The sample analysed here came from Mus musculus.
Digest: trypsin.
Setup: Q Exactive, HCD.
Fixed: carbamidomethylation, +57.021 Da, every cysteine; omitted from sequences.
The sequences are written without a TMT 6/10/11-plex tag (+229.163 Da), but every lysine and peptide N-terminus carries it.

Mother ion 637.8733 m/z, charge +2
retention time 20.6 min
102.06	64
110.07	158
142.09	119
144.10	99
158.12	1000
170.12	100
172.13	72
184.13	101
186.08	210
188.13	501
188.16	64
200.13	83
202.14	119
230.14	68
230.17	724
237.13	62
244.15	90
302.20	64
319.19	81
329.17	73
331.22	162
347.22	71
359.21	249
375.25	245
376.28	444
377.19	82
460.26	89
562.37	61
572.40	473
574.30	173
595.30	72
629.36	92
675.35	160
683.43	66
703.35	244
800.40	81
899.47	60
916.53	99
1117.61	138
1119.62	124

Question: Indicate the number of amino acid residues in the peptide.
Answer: 7 amino acid residues.

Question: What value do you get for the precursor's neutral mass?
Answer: Take the m/z, subtract 1.00728, multiply what remains by 2, and you get 1273.732 Da.

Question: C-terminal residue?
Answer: The residue is lysine (K).

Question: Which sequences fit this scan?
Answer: ETNEPVK (99%)

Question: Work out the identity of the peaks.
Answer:
- immonium E, 102.06
- intact tag, 230.17
- a1, 331.22
- b1, 359.21
- y1, 376.28
- b2, 460.26
- y3, 572.40
- b3, 574.30
- p-NH3(2+), 629.36
- a4, 675.35
- y4-H2O, 683.43
- b4, 703.35
- b5, 800.40
- b6, 899.47
- y6, 916.53

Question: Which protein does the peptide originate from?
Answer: X-ray repair cross-complementing protein 6 (Xrcc6, P23475), residues 289 to 295.

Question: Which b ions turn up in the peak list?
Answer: b1, b2, b3, b4, b5 and b6.

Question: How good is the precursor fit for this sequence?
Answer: Calc. m/z 637.8715, error +2.9 ppm.